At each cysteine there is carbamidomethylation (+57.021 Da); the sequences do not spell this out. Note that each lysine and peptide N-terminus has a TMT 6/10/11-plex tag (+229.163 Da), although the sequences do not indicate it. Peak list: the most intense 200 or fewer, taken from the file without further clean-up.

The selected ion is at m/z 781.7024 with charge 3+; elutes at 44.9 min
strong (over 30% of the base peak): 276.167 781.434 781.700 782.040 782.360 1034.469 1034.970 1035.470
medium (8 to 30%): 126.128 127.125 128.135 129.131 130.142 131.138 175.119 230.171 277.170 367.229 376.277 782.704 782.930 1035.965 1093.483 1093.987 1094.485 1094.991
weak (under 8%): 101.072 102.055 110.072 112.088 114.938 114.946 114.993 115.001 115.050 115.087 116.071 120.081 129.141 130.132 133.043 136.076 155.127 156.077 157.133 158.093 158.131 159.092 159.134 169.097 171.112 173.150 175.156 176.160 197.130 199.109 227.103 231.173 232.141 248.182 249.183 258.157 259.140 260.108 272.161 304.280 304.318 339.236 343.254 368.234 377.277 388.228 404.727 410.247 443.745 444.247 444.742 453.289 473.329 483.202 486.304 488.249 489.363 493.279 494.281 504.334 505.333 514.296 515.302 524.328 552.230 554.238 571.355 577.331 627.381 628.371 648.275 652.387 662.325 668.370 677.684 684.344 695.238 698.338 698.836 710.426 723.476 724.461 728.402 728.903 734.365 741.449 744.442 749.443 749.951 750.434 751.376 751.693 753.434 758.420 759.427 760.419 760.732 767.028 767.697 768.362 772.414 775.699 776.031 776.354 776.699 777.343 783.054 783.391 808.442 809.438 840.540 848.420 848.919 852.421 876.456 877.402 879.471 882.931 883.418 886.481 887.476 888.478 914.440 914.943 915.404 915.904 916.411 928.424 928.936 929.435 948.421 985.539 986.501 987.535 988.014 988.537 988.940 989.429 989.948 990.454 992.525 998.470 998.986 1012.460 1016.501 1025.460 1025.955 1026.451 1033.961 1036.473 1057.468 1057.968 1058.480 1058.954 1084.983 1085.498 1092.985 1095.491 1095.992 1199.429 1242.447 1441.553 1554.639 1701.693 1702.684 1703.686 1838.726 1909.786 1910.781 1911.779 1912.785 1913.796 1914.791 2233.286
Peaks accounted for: 175.119 (y1), 276.167 (y2), 488.249 (y4), 648.275 (y5), 948.421 (y8), 915.404 (y15 2+), 988.940 (y16 2+), 367.229 (b1), 514.296 (b2), 627.381 (b3), 758.420 (b4), 886.481 (b5), 443.745 (b5 2+), 985.539 (b6), 493.279 (b6 2+), 698.338 (b9 2+), 848.420 (b12 2+), 928.424 (b13 2+), 1034.469 (b15 2+), 1084.983 (b16 2+), 158.093 (y1-NH3), 258.157 (y2-H2O), 259.140 (y2-NH3), 1242.447 (y10-NH3), 1025.460 (b15-H2O 2+), 1025.955 (b15-NH3 2+), 339.236 (a1), 486.304 (a2), 775.699 (parent-H2O 3+), 776.031 (parent-NH3 3+), 781.700 (parent 3+), 260.108 (internal-MQ), 101.072 (imm Q), 110.072 (imm H), 112.088 (imm R-NH3), 120.081 (imm F), 133.043 (imm C(cam)), 230.171 (whole tag), 126.128 (reporter ion), 127.125 (reporter ion), 128.135 (reporter ion), 129.131 (reporter ion), 129.141 (reporter ion), 130.132 (reporter ion), 130.142 (reporter ion), 131.138 (reporter ion), 231.173 (whole tag isotope), 277.170 (y2 isotope), 368.234 (b1 isotope), 444.247 (b5 2+ isotope), 515.302 (b2 isotope), 698.836 (b9 2+ isotope), 759.427 (b4 isotope), 782.040 (parent 3+ isotope), 848.919 (b12 2+ isotope), 915.904 (y15 2+ isotope), 916.411 (y15 2+ 2nd isotope), 1026.451 (b15-NH3 2+ isotope), 1034.970 (b15 2+ isotope), 1035.470 (b15 2+ 2nd isotope), 1035.965 (b15 2+ 3rd isotope)
Assignment: HFIMQVVCEATQCPDTR plus a sodium ion in place of a proton (+21.982 Da), site not determined [0.90]
Neutral mass: 2342.085 Da

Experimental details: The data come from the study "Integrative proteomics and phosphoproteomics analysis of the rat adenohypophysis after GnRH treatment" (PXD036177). Derived from Rattus norvegicus. Experimental condition: material: adenohypophysis; multiplexed conditions: negative control and GnRH (gonadorelin) treated. The proteins were cleaved with trypsin. Spectra were recorded on Q Exactive HF using HCD fragmentation.